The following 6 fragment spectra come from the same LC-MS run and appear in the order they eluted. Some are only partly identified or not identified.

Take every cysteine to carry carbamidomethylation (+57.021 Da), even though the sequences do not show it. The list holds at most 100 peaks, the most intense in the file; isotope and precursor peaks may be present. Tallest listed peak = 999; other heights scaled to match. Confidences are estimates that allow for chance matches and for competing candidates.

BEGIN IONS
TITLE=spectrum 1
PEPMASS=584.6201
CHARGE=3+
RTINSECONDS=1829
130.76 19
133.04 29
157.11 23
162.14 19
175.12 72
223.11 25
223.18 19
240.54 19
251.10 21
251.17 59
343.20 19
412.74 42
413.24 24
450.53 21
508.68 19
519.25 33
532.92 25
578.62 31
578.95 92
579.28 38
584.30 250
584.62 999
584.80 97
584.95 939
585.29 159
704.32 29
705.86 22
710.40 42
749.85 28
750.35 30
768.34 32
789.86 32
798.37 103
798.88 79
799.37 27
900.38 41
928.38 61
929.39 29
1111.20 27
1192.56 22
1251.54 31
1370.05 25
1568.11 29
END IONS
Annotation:
- imm(C(cam)), 133.04
- y(1)-H2O, 157.11
- y(1), 175.12
- y(4)²⁺, 251.17
- y(7)²⁺, 412.74
- y(7)²⁺ M+1, 413.24
- p-H2O³⁺, 578.62
- p-NH3³⁺, 578.95
- p-NH3³⁺ M+1, 579.28
- p³⁺, 584.62
- p³⁺ M+1, 584.95
- p³⁺ M+2, 585.29
- y(6)-NH3, 710.40
- y(12)²⁺, 749.85
- y(12)²⁺ M+1, 750.35
- b(6), 768.34
- y(13)-NH3²⁺, 789.86
- y(13)²⁺, 798.37
- y(13)²⁺ M+1, 798.88
- a(7), 900.38
- b(7), 928.38
- b(7) M+1, 929.39
Interpretation: RPPQECCPPELGRR
Chance of being right: 0.90
Other candidates: -
Mods: only the fixed ones; Explained intensity: 79%; Backbone bonds with an ion: 6 of 13

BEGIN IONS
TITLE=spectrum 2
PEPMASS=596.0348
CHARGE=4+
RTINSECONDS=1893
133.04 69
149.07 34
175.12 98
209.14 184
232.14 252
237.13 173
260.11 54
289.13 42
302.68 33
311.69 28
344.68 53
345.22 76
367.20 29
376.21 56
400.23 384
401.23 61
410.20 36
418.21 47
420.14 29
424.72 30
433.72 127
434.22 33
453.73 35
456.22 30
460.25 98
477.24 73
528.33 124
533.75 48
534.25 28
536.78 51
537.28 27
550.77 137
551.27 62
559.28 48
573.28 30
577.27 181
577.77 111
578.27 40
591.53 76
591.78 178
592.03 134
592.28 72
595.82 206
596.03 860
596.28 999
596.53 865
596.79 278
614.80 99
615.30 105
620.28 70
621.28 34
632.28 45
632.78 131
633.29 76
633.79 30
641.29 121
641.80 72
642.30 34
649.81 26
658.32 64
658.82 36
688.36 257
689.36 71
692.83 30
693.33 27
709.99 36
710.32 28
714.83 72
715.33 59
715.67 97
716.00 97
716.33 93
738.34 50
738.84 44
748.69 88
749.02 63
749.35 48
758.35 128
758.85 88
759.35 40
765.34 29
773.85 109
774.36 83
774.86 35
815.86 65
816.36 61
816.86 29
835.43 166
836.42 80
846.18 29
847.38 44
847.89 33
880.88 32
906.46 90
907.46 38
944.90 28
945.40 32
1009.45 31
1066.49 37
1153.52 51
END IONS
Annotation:
- imm(C(cam)), 133.04
- y(1), 175.12
- a(2), 209.14
- b(2), 237.13
- internal CK, 289.13
- b(5)-H2O²⁺, 302.68
- b(5)²⁺, 311.69
- y(5)²⁺, 344.68
- b(6)-H2O²⁺, 367.20
- b(6)²⁺, 376.21
- y(3), 400.23
- y(3) M+1, 401.23
- b(10)³⁺, 410.20
- y(6)²⁺, 418.21
- b(7)-H2O²⁺, 424.72
- b(7)²⁺, 433.72
- b(7)²⁺ M+1, 434.22
- y(7)²⁺, 453.73
- b(8)²⁺, 477.24
- y(4), 528.33
- y(8)²⁺, 533.75
- b(9)²⁺, 550.77
- b(9)²⁺ M+1, 551.27
- y(9)²⁺, 577.27
- y(9)²⁺ M+1, 577.77
- y(9)²⁺ M+2, 578.27
- p-H2O⁴⁺, 591.53
- p-NH3⁴⁺, 591.78
- p-NH3⁴⁺ M+1, 592.03
- p-NH3⁴⁺ M+2, 592.28
- p⁴⁺, 596.03
- p⁴⁺ M+1, 596.28
- p⁴⁺ M+2, 596.53
- p⁴⁺ M+3, 596.79
- b(10)²⁺, 614.80
- b(10)²⁺ M+1, 615.30
- y(10)-H2O²⁺, 632.28
- y(10)-NH3²⁺, 632.78
- y(10)-NH3²⁺ M+1, 633.29
- y(10)-NH3²⁺ M+2, 633.79
- y(10)²⁺, 641.29
- y(10)²⁺ M+1, 641.80
- y(10)²⁺ M+2, 642.30
- b(11)-NH3²⁺, 649.81
- b(11)²⁺, 658.32
- b(11)²⁺ M+1, 658.82
- y(5), 688.36
- y(5) M+1, 689.36
- y(11)²⁺, 714.83
- y(11)²⁺ M+1, 715.33
- y(17)³⁺, 715.67
- y(17)³⁺ M+1, 716.00
- y(17)³⁺ M+2, 716.33
- b(12)²⁺, 738.34
- b(12)²⁺ M+1, 738.84
- y(18)³⁺, 748.69
- y(18)³⁺ M+1, 749.02
- y(12)-H2O²⁺, 749.35
- y(12)²⁺, 758.35
- y(12)²⁺ M+1, 758.85
- y(12)²⁺ M+2, 759.35
- b(13)-NH3²⁺, 765.34
- b(13)²⁺, 773.85
- b(13)²⁺ M+1, 774.36
- b(13)²⁺ M+2, 774.86
- y(13)²⁺, 815.86
- y(13)²⁺ M+1, 816.36
- y(13)²⁺ M+2, 816.86
- y(6), 835.43
- y(6) M+1, 836.42
- b(14)²⁺, 847.38
- y(7), 906.46
- y(7) M+1, 907.46
- y(15)²⁺, 944.90
- y(15)²⁺ M+1, 945.40
- y(8), 1066.49
- y(9), 1153.52
Interpretation: HVKKEEDSFQSCAFCKPQR
Chance of being right: 0.99
Other candidates: -
Mods: only the fixed ones; Explained intensity: 87%; Backbone bonds with an ion: 16 of 18

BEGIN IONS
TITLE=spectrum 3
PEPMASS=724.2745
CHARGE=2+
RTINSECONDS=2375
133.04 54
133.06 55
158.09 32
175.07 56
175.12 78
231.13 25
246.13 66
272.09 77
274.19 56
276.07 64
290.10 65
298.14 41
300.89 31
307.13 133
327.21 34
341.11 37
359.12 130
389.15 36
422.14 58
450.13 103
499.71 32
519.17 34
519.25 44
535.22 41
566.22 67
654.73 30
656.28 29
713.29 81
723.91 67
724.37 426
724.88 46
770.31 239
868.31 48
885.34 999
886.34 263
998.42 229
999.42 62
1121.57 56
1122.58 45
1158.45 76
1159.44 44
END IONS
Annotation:
- imm(C(cam)), 133.04
- y(1)-NH3, 158.09
- b(2), 175.07
- y(1), 175.12
- b(3)-H2O, 272.09
- internal DC, 276.07
- b(3), 290.10
- internal DCI, 389.15
- a(4), 422.14
- b(4), 450.13
- y(8)²⁺, 499.71
- y(4), 566.22
- y(5), 713.29
- y(6), 770.31
- y(7)-NH3, 868.31
- y(7), 885.34
- y(7) M+1, 886.34
- y(8), 998.42
- y(8) M+1, 999.42
- y(9), 1158.45
- y(9) M+1, 1159.44
Interpretation: SSDCIDGFCCAR
Chance of being right: 0.99
Other candidates: -
Mods: only the fixed ones; Explained intensity: 66%; Backbone bonds with an ion: 8 of 11

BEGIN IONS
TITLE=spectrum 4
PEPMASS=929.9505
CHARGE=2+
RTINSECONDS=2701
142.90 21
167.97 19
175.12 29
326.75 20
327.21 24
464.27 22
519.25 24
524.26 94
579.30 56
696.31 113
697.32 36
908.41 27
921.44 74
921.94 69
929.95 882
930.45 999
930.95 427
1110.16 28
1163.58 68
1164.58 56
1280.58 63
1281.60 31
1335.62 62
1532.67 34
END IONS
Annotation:
- y(1), 175.12
- b(3), 327.21
- b(4), 464.27
- y(3), 524.26
- b(5), 579.30
- y(5), 696.31
- y(5) M+1, 697.32
- p-NH3²⁺, 921.44
- p-NH3²⁺ M+1, 921.94
- p²⁺, 929.95
- p²⁺ M+1, 930.45
- p²⁺ M+2, 930.95
- b(11), 1163.58
- b(11) M+1, 1164.58
- y(11), 1280.58
- b(13), 1335.62
- y(13), 1532.67
Interpretation: GIRHDVTTAPDGDYWR
Chance of being right: 0.90
Other candidates: -
Mods: none; Explained intensity: 95%; Backbone bonds with an ion: 6 of 15

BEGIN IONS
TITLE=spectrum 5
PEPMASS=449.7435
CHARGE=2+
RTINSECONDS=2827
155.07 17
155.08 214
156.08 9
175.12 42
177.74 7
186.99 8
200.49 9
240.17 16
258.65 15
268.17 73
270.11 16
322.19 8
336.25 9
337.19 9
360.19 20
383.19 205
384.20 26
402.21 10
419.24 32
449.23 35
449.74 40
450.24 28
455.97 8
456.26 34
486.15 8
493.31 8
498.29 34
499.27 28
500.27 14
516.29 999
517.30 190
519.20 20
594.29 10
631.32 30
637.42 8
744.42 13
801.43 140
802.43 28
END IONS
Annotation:
- y(1), 175.12
- y(4)²⁺, 258.65
- y(2), 322.19
- b(4), 383.19
- b(4) M+1, 384.20
- y(3)-NH3, 402.21
- y(3), 419.24
- p²⁺, 449.74
- p²⁺ M+1, 450.24
- y(4)-H2O, 498.29
- y(4)-NH3, 499.27
- y(4), 516.29
- y(4) M+1, 517.30
Interpretation: TPSPPPFR
Chance of being right: 0.85
Other candidates: PTSPPPFR 0.05
Mods: none; Explained intensity: 68%; Backbone bonds with an ion: 4 of 7

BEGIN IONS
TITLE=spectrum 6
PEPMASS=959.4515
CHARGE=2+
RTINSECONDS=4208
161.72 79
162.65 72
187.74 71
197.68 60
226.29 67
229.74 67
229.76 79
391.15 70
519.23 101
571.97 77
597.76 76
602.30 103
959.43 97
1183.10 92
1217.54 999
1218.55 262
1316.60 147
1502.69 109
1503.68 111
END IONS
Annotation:
- b(6), 602.30
- y(11), 1217.54
- y(11) M+1, 1218.55
- y(12), 1316.60
- y(13), 1502.69
Interpretation: GSSALWVPTLDAACGCPR
Chance of being right: 0.60
Other candidates: -

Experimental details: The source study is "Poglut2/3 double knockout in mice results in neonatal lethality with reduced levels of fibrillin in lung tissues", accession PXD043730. The biological material was derived from Mus musculus. Digest: trypsin. The fragmentation method was HCD, and the measurements were made on Q Exactive.